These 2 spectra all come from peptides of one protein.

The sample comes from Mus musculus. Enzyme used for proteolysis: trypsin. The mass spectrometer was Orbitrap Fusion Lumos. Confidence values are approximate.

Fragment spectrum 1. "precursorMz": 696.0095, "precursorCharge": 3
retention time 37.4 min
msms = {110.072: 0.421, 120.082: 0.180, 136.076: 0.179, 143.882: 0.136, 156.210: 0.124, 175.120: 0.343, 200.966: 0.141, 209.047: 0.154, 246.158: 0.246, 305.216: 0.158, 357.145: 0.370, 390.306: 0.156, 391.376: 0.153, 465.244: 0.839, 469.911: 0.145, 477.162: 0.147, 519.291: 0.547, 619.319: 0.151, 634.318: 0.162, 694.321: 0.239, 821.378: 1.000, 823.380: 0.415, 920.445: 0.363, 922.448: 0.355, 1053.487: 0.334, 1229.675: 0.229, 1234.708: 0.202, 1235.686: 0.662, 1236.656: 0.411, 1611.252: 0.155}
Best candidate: (tmtpro)-C(cam)PGSDVIMVENANYGR - 0.99
Explained peaks: {"y1": 175.120, "y6": 694.321, "y7": 823.380, "y8": 922.448, "y9": 1053.487, "b1": 465.244, "b3": 619.319, "b5": 821.378, "b6": 920.445, "Y immonium": 136.076, "cleaved tag": 305.216}

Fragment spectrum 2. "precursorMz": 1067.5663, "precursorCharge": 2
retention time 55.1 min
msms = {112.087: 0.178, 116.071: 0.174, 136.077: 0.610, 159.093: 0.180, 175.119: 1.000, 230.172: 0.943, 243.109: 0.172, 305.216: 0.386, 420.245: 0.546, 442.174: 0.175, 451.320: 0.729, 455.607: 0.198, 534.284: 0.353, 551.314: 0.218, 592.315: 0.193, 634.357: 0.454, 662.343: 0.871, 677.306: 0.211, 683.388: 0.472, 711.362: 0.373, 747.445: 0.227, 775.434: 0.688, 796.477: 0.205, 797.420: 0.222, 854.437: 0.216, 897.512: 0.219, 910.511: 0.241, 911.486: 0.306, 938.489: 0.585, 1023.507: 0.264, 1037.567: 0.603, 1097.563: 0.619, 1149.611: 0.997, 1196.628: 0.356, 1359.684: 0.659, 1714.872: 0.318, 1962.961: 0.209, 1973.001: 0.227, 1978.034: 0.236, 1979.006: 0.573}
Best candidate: (tmtpro)-DNQLYVWNNYFVVR - 0.90
Explained peaks: {"y1": 175.119, "y5": 683.388, "y6": 797.420, "y7": 911.486, "y8": 1097.563, "y9": 1196.628, "y10": 1359.684, "y13": 1714.872, "b1": 420.245, "b2": 534.284, "b3": 662.343, "b4": 775.434, "b5": 938.489, "b6": 1037.567, "a3": 634.357, "int. NQ": 243.109, "R-NH3 immonium": 112.087, "Y immonium": 136.077, "W immonium": 159.093, "cleaved tag": 305.216}

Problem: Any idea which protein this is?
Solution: Adhesion G protein-coupled receptor L1 (Adgrl1, Q80TR1).

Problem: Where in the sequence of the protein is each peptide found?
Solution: CPGSDVIMVENANYGR (50-65), DNQLYVWNNYFVVR (373-386).

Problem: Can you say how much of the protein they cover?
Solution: Residues covered: 30; residues in the protein: 1466; coverage: 2%.